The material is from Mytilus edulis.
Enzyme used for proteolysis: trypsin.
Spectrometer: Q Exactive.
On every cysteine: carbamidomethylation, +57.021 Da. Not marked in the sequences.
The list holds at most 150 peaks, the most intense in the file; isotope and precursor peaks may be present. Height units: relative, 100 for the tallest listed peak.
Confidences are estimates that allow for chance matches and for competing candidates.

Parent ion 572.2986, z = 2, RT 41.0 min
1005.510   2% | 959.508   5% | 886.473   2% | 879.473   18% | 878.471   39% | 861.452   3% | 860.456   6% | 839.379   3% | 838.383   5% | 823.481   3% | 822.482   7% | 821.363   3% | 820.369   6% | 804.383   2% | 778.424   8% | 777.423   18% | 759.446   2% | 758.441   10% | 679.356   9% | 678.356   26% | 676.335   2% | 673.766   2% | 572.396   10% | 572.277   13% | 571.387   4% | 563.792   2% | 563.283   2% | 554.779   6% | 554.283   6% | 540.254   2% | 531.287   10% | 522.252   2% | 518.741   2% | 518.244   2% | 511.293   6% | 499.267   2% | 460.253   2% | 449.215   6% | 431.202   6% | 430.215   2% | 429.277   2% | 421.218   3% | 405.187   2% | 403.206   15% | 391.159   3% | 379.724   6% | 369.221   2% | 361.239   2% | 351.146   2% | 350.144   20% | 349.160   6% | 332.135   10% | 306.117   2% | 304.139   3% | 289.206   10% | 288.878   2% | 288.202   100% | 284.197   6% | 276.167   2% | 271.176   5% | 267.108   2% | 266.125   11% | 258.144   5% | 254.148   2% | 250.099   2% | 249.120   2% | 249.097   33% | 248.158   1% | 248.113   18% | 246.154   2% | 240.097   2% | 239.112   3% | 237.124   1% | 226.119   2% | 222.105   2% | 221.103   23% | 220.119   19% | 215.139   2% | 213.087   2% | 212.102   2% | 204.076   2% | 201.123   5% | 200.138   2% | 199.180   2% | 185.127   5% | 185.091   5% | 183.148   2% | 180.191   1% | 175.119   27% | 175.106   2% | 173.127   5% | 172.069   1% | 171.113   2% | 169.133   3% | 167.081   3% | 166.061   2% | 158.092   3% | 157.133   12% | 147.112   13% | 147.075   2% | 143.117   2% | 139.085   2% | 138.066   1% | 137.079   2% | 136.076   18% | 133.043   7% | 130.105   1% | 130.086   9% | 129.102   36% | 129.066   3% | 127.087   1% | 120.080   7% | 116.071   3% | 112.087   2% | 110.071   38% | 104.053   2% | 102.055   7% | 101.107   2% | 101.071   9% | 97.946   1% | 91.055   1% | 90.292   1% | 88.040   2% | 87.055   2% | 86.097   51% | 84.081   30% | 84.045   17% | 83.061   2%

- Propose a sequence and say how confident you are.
  1. QHTVFAGDIR (prob. 99%)

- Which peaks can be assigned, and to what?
  immonium Q-NH3 (84.05); immonium L/I (86.10); immonium D (88.04); a1 (101.07); immonium H (110.07); immonium R-NH3 (112.09); immonium F (120.08); int(AG) (129.07); y1-NH3 (158.09); int(TV-CO) (173.13); y1 (175.12); int(TV) (201.12); int(HT-H2O) (221.10); int(HT-H2O) M+1 (222.11); int(HT) (239.11); b2-H2O (248.11); b2-NH3 (249.10); b2-NH3 M+1 (250.10); b2 (266.13); y2-NH3 (271.18); y2 (288.20); y2 M+1 (289.21); b3-H2O (349.16); b3-NH3 (350.14); b3-NH3 M+1 (351.15); int(FAGD) (391.16); b4-NH3 (449.22); y4 (460.25); y9-H2O^2 (499.27); y5 (531.29); y6 (678.36); y6 M+1 (679.36); y7 (777.42); y7 M+1 (778.42); b8-H2O (838.38); b8-H2O M+1 (839.38); y8-H2O (860.46); y8-H2O M+1 (861.45); y8 (878.47); y8 M+1 (879.47)